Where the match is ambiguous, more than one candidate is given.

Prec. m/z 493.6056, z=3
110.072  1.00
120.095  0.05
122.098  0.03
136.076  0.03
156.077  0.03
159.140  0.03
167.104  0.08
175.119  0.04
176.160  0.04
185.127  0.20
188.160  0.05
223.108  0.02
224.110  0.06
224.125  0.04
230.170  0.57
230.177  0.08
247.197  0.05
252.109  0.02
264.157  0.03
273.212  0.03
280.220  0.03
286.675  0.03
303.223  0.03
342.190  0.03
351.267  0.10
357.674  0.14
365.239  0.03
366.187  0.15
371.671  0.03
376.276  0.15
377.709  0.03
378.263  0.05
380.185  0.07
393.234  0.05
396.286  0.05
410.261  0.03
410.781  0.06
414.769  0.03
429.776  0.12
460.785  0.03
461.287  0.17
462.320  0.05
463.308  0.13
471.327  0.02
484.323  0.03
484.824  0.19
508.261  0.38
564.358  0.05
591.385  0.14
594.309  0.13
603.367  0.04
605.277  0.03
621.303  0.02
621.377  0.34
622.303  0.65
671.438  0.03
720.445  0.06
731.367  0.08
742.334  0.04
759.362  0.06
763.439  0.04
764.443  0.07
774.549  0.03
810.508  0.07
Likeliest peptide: (+229.16)-YDNHVGTSK(+229.16)
Estimated confidence: high
Alternative assignments: none found
Molecular formula: C59[13C]8H105N15[15N]2O20; Monoisotopic mass: 1477.7931 Da; Explained intensity: 60%; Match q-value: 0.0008; Order taken from the database: none
Fragment annotation: H immonium = 110.072, Y immonium = 136.076, whole tag = 230.170, int. NH = 252.109, a1 = 365.239, b4-NH3(2+) = 371.671, y1 = 376.276, b4(2+) = 380.185, b1 = 393.234, y2 = 463.308, b2 = 508.261, y3 = 564.358, a3 = 594.309, y4-H2O = 603.367, b3-NH3 = 605.277, y4 = 621.377, b3 = 622.303, y5 = 720.445, a4 = 731.367, b4-NH3 = 742.334, b4 = 759.362

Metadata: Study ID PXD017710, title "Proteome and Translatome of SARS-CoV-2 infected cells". Derived from Homo sapiens. Protein digestion was performed with trypsin. Setup: Q Exactive HF, HCD.